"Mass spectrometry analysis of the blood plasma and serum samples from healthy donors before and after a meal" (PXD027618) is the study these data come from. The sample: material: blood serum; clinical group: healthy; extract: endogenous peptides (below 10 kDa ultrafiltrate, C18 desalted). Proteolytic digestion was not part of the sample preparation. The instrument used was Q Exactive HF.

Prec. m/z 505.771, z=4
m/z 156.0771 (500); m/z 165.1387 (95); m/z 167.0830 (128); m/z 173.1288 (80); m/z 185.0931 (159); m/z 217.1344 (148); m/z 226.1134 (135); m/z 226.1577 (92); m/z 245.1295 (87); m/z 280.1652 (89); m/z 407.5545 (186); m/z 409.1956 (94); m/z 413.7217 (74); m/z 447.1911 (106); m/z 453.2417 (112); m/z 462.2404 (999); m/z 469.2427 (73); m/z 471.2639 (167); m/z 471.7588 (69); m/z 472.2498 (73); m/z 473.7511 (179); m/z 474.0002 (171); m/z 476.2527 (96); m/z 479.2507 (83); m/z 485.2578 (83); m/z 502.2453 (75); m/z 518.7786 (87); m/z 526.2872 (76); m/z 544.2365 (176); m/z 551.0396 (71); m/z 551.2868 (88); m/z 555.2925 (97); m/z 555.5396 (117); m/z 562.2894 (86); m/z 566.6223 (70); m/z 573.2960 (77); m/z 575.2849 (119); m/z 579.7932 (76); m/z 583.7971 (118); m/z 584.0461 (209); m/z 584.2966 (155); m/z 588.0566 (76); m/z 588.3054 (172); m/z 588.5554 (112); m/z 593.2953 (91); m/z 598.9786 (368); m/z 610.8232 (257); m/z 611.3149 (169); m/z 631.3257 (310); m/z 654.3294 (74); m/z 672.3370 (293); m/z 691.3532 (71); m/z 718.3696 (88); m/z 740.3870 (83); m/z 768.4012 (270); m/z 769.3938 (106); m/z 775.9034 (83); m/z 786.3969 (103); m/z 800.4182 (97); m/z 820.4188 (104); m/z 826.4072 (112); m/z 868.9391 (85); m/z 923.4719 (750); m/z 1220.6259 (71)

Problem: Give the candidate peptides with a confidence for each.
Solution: KPPFSDKPSIPAGRSLGEH - 99%

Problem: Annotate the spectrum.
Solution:
* 156.0771 = y1
* 826.4072 = y8
* 413.7217 = y8 2+
* 923.4719 = y9
* 462.2404 = y9 2+
* 518.7786 = y10 2+
* 562.2894 = y11 2+
* 1220.6259 = y12
* 610.8232 = y12 2+
* 407.5545 = y12 3+
* 775.9034 = y15 2+
* 566.6223 = y16 3+
* 598.9786 = y17 3+
* 631.3257 = y18 3+
* 473.7511 = y18 4+
* 226.1577 = b2
* 672.3370 = b6
* 800.4182 = b7
* 453.2417 = b4-NH3
* 654.3294 = b6-H2O
* 167.0830 = int(PS-H2O)
* 185.0931 = int(PS)
* 217.1344 = int(PF-CO)
* 245.1295 = int(PF)
* 447.1911 = int(PFSD)
* 544.2365 = int(PPFSD)
* 575.2849 = int(PFSDK)
* 474.0002 = y18 4+ isotope
* 611.3149 = y12 2+ isotope